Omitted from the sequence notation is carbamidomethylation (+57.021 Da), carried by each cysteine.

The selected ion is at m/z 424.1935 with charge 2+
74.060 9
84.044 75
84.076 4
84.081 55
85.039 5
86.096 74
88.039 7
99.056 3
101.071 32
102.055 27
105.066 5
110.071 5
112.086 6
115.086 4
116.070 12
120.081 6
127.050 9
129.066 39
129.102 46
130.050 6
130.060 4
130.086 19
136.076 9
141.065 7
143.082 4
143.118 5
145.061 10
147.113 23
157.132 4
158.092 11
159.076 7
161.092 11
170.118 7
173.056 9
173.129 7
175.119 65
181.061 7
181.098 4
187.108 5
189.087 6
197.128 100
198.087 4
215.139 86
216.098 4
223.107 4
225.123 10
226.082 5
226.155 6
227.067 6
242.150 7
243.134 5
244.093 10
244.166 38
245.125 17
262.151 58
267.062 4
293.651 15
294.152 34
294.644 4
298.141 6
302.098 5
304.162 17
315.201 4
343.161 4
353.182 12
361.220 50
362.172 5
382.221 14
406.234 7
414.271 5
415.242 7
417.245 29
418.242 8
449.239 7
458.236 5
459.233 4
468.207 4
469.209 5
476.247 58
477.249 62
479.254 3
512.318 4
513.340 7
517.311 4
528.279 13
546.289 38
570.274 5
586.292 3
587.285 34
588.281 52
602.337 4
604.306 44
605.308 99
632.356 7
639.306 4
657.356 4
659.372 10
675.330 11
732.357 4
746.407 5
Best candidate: DGEELER
Certainty: 99%
Could also be: none close
PTMs: none | Chemical formula: C33H54N10O16 | Precursor error: +0.6 ppm | Intensity explained: 23% | Backbone bonds with an ion: 6 of 6 | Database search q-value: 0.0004 | Protein's organism: Pisum sativum | Measured neutral mass: 846.372 Da
Peak identities: 84.044 immonium E-H2O, 86.096 immonium L/I, 175.119 y1, 546.289 y4, 417.245 y3, 102.055 immonium E, 304.162 y2, 528.279 y4-H2O, 158.092 y1-NH3, 675.330 y5, 145.061 a2, 173.056 b2, 88.039 a1, 112.086 immonium R-NH3, 302.098 b3, 732.357 y6

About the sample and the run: The material is from Lathyrus oleraceus. Sample details: material: chloroplast membrane fraction; extract: sucrose gradient membrane fraction, in-gel tryptic digest. Proteins were digested with trypsin. Acquired on Orbitrap Eclipse.